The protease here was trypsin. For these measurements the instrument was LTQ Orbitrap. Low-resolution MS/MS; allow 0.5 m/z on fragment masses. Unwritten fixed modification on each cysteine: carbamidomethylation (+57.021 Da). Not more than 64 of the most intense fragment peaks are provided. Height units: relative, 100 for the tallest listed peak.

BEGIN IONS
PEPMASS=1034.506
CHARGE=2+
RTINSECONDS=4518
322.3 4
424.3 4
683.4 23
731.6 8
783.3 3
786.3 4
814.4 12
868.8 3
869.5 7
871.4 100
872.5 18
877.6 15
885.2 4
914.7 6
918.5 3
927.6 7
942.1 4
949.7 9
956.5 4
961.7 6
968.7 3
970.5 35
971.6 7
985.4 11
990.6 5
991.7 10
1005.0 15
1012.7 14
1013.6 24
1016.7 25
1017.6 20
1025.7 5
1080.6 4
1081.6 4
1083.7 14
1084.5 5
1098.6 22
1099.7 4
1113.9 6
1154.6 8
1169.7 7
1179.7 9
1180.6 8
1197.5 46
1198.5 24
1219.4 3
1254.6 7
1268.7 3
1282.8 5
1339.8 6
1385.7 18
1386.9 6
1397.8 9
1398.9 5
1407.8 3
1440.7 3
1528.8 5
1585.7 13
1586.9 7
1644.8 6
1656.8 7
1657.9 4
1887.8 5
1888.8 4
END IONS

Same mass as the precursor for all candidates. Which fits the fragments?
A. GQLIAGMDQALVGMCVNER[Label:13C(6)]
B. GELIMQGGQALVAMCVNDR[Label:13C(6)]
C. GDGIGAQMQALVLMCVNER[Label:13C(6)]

(A)

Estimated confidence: 99%
Peak identities: 871.4 is y(7) | 1197.5 is b(12) | 970.5 is y(8) | 1198.5 is b(12) M+1 | 683.4 is y(5) | 1098.6 is b(11) | 872.5 is y(7) M+1 | 1385.7 is b(14) | 1083.7 is y(9) | 1585.7 is y(14) | 814.4 is y(6) | 1397.8 is y(12) | 1179.7 is b(12)-H2O | 1154.6 is y(10) | 1169.7 is a(12) | 1586.9 is y(14) M+1 | 1656.8 is y(15) | 1254.6 is b(13) | 971.6 is y(8) M+1 | 914.7 is b(9) | 1644.8 is b(16) | 1398.9 is y(12) M+1 | 1282.8 is y(11) | 1887.8 is b(18) | 1025.7 is precursor-H2O++ | 786.3 is b(8) | 1081.6 is b(11)-NH3 | 1888.8 is b(18) M+1 | 942.1 is y(17)++ | 424.3 is y(3) | 1657.9 is y(15) M+1 | 1099.7 is b(11) M+1 | 1080.6 is b(11)-H2O